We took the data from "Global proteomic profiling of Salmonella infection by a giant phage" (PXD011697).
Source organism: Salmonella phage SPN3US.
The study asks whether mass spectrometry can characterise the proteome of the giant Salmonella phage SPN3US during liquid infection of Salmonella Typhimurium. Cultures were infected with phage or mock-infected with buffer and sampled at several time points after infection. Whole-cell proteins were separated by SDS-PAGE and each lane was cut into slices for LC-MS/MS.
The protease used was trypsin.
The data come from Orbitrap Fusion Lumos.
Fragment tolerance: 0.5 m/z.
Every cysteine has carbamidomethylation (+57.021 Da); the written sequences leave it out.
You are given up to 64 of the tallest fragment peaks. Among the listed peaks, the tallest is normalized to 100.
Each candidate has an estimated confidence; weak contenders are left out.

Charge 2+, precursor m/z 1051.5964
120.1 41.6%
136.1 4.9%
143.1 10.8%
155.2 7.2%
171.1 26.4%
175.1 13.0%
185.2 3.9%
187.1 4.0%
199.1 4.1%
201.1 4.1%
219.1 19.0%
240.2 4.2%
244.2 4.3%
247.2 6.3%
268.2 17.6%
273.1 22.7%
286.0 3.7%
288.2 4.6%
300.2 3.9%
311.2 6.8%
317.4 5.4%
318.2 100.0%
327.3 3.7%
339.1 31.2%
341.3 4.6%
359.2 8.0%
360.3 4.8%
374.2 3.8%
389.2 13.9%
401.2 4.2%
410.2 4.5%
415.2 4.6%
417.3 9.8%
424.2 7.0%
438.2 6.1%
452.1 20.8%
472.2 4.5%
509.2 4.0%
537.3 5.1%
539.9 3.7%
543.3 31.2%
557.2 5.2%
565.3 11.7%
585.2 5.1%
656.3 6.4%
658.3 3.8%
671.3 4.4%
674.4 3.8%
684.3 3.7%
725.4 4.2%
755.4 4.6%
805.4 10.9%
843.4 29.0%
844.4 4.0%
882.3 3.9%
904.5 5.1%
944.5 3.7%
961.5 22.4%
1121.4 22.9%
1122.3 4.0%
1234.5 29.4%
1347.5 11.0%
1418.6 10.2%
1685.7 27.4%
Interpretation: AVFVPGLAILCGVFDALAIR, secure
Mods: only the fixed ones; Formula: C99H160N24O24S; Error: +1.2 ppm; Explained intensity: 64%; Neutral mass: 2101.178 Da; Residues the ladder does not order: A1-V2, P5-L7
Assigned peaks: immonium F = 120.1, a2 = 143.1, b2 = 171.1, y1 = 175.1, y2 = 288.2, b3-H2O = 300.2, b3 = 318.2, y3-H2O = 341.3, y3 = 359.2, a4 = 389.2, b4 = 417.3, y4 = 472.2, y5 = 543.3, a7 = 656.3, y6 = 658.3, y12++ = 674.4, b7 = 684.3, b8 = 755.4, y7 = 805.4, y16++ = 843.4, y8 = 904.5, y9-NH3 = 944.5, y9 = 961.5, y10 = 1121.4, y10 13C = 1122.3, y11 = 1234.5, y12 = 1347.5, y13 = 1418.6, y16 = 1685.7